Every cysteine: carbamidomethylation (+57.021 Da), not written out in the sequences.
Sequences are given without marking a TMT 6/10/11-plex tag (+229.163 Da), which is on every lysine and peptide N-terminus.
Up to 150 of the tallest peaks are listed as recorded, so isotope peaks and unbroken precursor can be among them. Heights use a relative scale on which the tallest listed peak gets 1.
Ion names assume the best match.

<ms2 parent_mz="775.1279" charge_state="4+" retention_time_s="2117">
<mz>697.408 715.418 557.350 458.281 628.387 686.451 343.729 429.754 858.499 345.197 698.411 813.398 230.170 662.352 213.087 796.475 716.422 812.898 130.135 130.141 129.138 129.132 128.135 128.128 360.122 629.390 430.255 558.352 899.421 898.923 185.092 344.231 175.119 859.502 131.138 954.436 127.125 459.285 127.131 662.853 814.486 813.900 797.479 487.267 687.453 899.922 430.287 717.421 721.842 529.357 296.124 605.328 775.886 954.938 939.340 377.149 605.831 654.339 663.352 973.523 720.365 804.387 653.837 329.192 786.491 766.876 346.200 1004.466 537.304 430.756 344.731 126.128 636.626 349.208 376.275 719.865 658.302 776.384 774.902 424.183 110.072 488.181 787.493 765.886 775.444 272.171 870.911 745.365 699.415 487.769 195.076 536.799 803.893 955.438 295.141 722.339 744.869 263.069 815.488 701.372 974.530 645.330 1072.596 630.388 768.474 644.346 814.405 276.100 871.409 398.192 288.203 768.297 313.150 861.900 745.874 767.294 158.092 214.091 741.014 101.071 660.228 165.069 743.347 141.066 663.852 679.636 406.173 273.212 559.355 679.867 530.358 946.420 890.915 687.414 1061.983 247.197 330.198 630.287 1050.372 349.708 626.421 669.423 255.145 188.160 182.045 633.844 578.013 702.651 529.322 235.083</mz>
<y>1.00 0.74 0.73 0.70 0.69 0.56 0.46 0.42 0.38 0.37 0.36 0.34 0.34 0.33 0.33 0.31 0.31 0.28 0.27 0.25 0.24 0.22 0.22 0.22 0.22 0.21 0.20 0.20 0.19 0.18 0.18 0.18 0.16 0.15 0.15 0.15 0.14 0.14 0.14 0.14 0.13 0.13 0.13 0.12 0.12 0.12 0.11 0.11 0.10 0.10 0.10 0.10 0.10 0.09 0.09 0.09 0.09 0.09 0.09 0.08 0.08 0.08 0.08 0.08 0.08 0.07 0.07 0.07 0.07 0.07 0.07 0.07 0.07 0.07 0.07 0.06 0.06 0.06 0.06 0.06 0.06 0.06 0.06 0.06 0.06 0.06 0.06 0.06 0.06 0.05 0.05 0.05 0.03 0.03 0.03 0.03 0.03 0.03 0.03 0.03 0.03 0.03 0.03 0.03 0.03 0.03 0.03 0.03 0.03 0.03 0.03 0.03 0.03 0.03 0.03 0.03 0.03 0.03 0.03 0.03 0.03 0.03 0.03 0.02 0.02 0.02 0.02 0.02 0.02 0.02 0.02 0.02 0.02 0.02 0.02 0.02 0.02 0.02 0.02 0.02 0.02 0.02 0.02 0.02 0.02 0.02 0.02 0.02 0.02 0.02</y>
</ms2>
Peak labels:
ion	m/z
Imm-Q	101.071
Imm-H	110.072
tag reporter	126.128
tag reporter	127.125
tag reporter	127.131
tag reporter	128.128
tag reporter	128.135
tag reporter	129.132
tag reporter	129.138
tag reporter	130.135
tag reporter	130.141
tag reporter	131.138
y1-NH3+	158.092
y1+	175.119
internal-PD-CO	185.092
internal-PD	213.087
internal-PD iso1	214.091
cleaved tag	230.170
y2-NH3+	255.145
internal-DM[Oxidation]	263.069
y2+	272.171
internal-M[Oxidation]Q	276.100
y3+	329.192
y3+ iso1	330.198
y4++	343.729
y4++ iso1	344.231
y4++ iso2	344.731
b1+	345.197
b1+ iso1	346.200
internal-PDM[Oxidation]	360.122
y6++	429.754
y6++ iso1	430.255
a2+	430.287
y6++ iso2	430.756
b2+	458.281
b2+ iso1	459.285
y7++	487.267
y7++ iso1	487.769
internal-PDM[Oxidation]Q	488.181
a3+	529.357
a3+ iso1	530.358
y8++	536.799
b3+	557.350
b3+ iso1	558.352
b3+ iso2	559.355
y9++	605.328
y9++ iso1	605.831
b4+	628.387
b4+ iso1	629.390
b4+ iso2	630.388
y10-NH3++	653.837
y10-NH3++ iso1	654.339
internal-PDM[Oxidation]QGD	660.228
y10++	662.352
y10++ iso1	662.853
y10++ iso2	663.352
y10++ iso3	663.852
y4-NH3+	669.423
y4+	686.451
y4+ iso1	687.453
b5-H2O+	697.408
b5-H2O+ iso1	698.411
b5-H2O+ iso2	699.415
b5+	715.418
b5+ iso1	716.422
b5+ iso2	717.421
y11++	719.865
y11++ iso1	720.365
a6+	786.491
a6+ iso1	787.493
b6-H2O+	796.475
b6-H2O+ iso1	797.479
y13-H2O++	803.893
y13-NH3++	804.387
y13++	812.898
y13++ iso1	813.398
y13++ iso2	813.900
y13++ iso3	814.405
b6+	814.486
b6+ iso1	815.488
y6+	858.499
y6+ iso1	859.502
y14-NH3++	861.900
y15++	898.923
y15++ iso1	899.421
y15++ iso2	899.922
y16-NH3++	954.436
y16-NH3++ iso1	954.938
y16-NH3++ iso2	955.438
y7+	973.523
y7+ iso1	974.530
y8+	1072.596
Ranking:
  DLVASVPDM[Oxidation]QGDGEDNHVDGDKGPR [99%]
PTMs: oxidation on M9
Formula: C122[13C]8H207N35[15N]2O48S
Error: +0.0 ppm
Share of listed intensity explained: 87%
Cleavages seen: 18 of 24
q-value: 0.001
Species: Mus musculus
Observed mass: 3096.482 Da

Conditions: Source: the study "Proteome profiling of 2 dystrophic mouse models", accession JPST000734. In terms of species, the sample is from Mus musculus. The sample: strain: C57BL/6 background; material: tibialis anterior muscle; health: mixed: healthy and Duchenne muscular dystrophy models; time: 16 weeks of age; multiplexed genotypes: wild type, mdx, mdx52 (3 mice each); fraction: IEF fraction 12. Protease used: trypsin. Instrument = Q Exactive; fragmentation = HCD.